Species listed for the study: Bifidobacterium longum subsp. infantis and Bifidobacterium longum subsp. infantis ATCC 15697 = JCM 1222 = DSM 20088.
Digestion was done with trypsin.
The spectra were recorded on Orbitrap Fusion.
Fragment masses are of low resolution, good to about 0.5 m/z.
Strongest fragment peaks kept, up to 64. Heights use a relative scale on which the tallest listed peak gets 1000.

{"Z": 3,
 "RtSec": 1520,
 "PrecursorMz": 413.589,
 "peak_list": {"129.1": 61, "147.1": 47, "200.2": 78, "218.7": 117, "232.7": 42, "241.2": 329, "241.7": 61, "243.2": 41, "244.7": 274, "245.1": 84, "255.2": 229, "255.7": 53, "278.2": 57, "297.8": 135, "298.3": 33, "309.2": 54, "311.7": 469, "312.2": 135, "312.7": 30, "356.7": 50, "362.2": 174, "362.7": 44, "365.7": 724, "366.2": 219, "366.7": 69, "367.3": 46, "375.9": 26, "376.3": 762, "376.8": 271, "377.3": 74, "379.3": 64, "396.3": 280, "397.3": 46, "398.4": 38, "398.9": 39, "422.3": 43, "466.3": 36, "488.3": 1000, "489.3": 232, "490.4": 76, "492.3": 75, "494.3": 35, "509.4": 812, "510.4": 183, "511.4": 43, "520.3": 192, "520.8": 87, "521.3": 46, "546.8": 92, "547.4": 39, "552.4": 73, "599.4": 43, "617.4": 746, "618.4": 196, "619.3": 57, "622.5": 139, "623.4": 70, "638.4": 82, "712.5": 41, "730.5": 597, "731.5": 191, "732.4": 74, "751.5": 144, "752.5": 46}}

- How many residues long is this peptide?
  Residue count: 11.

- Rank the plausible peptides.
  AKPVILEPIMK (confidence 0.99)

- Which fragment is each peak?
  129.1 = y1-H2O, 147.1 = y1, 200.2 = b2, 244.7 = y4++, 255.2 = b5++, 278.2 = y2, 309.2 = y5++, 311.7 = b6++, 365.7 = y6++, 376.3 = b7++, 379.3 = b4-NH3, 396.3 = b4, 397.3 = b4 13C, 422.3 = y7++, 488.3 = y4, 489.3 = y4 13C, 509.4 = b5, 510.4 = b5 13C, 520.3 = y9++, 546.8 = b10++, 617.4 = y5, 618.4 = y5 13C, 622.5 = b6, 623.4 = b6 13C, 712.5 = y6-H2O, 730.5 = y6, 731.5 = y6 13C, 751.5 = b7, 752.5 = b7 13C